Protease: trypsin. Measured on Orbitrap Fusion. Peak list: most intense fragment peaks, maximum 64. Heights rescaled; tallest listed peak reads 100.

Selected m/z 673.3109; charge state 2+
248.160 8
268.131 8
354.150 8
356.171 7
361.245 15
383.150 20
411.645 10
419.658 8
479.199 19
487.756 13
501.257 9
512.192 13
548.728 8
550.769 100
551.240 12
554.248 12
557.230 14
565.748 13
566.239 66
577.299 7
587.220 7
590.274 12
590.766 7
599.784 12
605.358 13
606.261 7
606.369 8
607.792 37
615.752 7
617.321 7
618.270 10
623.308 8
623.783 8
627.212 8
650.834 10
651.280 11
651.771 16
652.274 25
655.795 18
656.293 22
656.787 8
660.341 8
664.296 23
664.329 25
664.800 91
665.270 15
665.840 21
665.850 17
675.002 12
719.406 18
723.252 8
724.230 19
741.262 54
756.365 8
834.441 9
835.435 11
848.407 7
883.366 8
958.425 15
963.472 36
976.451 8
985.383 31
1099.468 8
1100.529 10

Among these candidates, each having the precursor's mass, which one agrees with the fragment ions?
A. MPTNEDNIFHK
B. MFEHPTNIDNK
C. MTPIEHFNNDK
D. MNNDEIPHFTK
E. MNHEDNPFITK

Candidate E: MNHEDNPFITK. b and y ions matched in the spectrum: 1 for A, 1 for B, 1 for C, 4 for D and 15 for E.

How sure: 99%
Annotated peaks: y2 248.160; y3 361.245; y5 605.358; y6 719.406; y7 834.441; y8 963.472; y9 1100.529; y9(2+) 550.769; y10(2+) 607.792; b3 383.150; b4 512.192; b5 627.212; b6 741.262; b7(2+) 419.658; b8 985.383; b6-H2O 723.252; b6-NH3 724.230; prec-H2O(2+) 664.296; prec-NH3(2+) 664.800